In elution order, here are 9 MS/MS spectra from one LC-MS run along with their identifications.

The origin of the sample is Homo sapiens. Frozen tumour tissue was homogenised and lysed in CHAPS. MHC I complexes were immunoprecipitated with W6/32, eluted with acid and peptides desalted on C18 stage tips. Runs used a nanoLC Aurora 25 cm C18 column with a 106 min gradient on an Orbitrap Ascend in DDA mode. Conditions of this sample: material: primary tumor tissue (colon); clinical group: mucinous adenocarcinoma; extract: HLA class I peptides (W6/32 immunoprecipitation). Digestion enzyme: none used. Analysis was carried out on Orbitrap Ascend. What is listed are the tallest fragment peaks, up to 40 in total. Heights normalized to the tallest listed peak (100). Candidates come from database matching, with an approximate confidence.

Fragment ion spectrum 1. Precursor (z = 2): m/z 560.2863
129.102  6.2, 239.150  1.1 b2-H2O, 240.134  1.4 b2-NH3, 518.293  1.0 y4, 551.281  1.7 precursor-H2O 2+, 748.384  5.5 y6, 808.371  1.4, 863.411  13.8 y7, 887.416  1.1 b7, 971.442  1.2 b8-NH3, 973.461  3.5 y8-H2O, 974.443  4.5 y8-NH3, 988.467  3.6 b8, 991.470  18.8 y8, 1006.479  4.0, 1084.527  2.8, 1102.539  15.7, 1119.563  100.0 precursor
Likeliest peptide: KQDTERETL
Certainty: 99%

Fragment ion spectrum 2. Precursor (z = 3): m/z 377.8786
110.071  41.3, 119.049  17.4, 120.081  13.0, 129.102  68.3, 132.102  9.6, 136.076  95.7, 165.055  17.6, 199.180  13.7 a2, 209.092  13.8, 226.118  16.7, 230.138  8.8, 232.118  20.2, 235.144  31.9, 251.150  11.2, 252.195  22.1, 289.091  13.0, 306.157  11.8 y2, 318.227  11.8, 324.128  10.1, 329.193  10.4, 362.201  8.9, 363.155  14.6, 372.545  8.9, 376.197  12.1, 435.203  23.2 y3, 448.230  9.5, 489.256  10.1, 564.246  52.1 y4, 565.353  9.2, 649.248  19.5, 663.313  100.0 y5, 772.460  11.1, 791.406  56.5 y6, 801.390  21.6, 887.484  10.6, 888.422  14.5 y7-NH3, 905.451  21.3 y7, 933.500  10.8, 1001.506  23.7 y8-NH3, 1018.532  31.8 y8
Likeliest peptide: ILNKVEERM
Certainty: 99%

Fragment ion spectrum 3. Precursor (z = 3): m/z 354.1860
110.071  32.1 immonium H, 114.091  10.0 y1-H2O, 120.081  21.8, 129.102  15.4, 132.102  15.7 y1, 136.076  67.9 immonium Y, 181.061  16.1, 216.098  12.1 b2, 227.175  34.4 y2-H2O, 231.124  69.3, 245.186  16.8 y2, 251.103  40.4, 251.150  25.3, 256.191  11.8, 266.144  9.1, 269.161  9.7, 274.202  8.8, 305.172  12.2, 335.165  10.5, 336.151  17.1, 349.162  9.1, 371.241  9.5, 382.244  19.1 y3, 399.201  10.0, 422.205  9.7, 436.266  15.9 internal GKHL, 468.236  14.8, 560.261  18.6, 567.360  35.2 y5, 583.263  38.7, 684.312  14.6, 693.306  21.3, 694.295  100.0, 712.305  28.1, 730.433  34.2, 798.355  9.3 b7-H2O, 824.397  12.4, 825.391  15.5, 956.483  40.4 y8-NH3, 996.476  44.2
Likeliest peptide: SQDYGKHLL
Certainty: 99%

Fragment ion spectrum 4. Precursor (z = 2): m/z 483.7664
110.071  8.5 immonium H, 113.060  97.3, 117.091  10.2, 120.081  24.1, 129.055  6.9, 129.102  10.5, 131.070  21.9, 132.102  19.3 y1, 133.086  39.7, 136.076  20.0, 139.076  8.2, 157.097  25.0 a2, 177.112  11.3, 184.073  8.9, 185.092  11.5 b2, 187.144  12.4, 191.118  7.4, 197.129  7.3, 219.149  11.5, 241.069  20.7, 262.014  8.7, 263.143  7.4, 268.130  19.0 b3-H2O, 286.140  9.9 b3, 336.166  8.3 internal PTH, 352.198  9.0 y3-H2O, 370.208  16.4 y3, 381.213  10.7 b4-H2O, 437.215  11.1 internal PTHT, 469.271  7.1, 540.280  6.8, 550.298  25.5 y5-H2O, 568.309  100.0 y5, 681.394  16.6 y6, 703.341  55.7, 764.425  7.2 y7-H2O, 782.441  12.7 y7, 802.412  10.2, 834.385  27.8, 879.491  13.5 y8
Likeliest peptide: SPTIPTHTL
Certainty: 99%

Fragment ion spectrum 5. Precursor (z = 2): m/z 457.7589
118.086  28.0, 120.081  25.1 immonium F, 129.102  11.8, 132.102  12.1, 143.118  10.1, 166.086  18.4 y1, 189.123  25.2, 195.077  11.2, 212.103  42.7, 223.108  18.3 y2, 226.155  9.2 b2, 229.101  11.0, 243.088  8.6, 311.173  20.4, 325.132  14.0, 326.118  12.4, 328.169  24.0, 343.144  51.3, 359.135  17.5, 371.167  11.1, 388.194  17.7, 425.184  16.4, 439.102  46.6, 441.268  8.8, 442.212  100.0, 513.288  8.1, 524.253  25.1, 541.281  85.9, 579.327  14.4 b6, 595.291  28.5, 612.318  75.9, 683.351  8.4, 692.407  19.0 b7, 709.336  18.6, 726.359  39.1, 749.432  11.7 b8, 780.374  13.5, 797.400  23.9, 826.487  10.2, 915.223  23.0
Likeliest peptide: KPPGAQLGF
Certainty: 85%
Alternative assignments: something unlisted (prob. 15%)
Another precursor seems to contribute: NPMVVANAV (2+, m/z 457.74): y1 (118.086), y2 (189.123), b2 (212.103), b3 (343.144), b4 (442.212), b5 (541.281), b6 (612.318), b7 (726.359), b8 (797.400)

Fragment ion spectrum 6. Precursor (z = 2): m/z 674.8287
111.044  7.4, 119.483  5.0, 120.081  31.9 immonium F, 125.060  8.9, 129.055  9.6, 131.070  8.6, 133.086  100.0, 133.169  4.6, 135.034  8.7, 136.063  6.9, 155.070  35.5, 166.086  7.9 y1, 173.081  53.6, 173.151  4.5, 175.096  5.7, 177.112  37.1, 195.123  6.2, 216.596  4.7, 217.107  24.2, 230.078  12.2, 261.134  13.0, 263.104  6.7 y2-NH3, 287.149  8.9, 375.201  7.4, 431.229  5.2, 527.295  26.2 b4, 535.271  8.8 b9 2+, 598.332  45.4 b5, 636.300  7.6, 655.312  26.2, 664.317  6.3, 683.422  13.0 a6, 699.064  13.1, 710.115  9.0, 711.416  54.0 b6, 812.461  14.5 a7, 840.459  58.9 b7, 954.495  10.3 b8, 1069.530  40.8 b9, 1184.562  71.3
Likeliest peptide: RQLEALENDNF
Certainty: 99%

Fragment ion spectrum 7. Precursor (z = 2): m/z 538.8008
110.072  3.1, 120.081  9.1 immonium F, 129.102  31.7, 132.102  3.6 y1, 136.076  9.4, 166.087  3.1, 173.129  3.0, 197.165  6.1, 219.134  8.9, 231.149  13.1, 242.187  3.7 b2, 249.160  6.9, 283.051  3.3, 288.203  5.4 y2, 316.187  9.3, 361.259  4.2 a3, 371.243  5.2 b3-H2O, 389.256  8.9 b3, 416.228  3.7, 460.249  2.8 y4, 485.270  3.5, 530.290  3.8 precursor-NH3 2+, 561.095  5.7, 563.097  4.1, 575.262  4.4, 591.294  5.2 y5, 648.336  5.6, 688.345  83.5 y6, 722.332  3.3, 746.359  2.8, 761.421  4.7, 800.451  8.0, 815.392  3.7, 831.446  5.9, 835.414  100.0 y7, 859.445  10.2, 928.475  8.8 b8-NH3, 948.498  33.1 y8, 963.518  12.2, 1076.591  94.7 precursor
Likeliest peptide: KIFPMGDRL
Certainty: 99%

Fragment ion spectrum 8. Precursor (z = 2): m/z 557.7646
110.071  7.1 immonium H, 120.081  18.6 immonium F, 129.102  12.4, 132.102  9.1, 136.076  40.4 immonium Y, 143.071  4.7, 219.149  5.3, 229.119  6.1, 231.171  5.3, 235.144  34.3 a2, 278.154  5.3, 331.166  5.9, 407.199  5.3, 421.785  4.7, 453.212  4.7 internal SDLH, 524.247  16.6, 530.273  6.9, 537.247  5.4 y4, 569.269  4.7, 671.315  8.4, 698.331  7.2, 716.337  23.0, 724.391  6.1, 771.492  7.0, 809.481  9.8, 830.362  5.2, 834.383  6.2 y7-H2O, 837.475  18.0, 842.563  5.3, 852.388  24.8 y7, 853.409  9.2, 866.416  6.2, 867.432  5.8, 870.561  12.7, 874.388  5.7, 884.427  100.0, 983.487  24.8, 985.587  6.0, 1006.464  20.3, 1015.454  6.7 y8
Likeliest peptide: VYSDLHAFY
Certainty: 90%

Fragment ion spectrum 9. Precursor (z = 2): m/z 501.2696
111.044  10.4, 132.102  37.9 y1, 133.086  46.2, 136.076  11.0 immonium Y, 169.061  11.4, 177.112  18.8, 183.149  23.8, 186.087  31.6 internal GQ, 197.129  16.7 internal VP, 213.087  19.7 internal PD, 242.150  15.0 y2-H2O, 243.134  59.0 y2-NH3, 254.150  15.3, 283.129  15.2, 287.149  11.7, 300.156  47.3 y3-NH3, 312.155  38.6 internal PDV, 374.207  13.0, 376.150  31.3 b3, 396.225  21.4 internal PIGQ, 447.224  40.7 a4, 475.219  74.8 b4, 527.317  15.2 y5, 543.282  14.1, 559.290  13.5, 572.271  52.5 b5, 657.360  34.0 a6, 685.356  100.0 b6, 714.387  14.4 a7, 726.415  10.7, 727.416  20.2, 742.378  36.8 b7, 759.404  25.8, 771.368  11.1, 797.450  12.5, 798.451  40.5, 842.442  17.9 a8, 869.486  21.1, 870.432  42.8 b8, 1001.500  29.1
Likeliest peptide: YPDVPIGQL
Certainty: 95%